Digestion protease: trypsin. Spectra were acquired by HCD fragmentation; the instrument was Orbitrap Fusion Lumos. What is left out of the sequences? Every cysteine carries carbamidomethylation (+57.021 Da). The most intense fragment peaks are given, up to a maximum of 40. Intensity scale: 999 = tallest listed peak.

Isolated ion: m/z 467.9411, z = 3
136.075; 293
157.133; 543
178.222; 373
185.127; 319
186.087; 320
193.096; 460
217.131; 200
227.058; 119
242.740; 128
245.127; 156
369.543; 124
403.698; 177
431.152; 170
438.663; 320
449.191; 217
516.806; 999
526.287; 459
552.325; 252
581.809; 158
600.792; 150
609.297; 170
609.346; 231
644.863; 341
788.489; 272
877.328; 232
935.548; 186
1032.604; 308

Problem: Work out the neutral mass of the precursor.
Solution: 1400.801 Da = 3 × (m/z − 1.00728).

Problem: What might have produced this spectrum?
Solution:
#1 LANAPFLKVEATK (almost certain)

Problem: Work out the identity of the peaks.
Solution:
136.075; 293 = ?
157.133; 543 = a2
178.222; 373 = ?
185.127; 319 = b2
186.087; 320 = int(AN)
193.096; 460 = ?
217.131; 200 = int(PF-CO)
227.058; 119 = ?
242.740; 128 = ?
245.127; 156 = int(PF)
369.543; 124 = ?
403.698; 177 = ?
431.152; 170 = ?
438.663; 320 = ?
449.191; 217 = ?
516.806; 999 = y9++
526.287; 459 = ?
552.325; 252 = y10++
581.809; 158 = ?
600.792; 150 = ?
609.297; 170 = ?
609.346; 231 = y11++
644.863; 341 = y12++
788.489; 272 = y7
877.328; 232 = ?
935.548; 186 = y8
1032.604; 308 = y9

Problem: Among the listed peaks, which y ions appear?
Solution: y7, y8, y9, y10, y11 and y12.

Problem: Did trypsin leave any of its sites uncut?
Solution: The chain stayed uncut after K8, which makes 1.

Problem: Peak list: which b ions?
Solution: b2.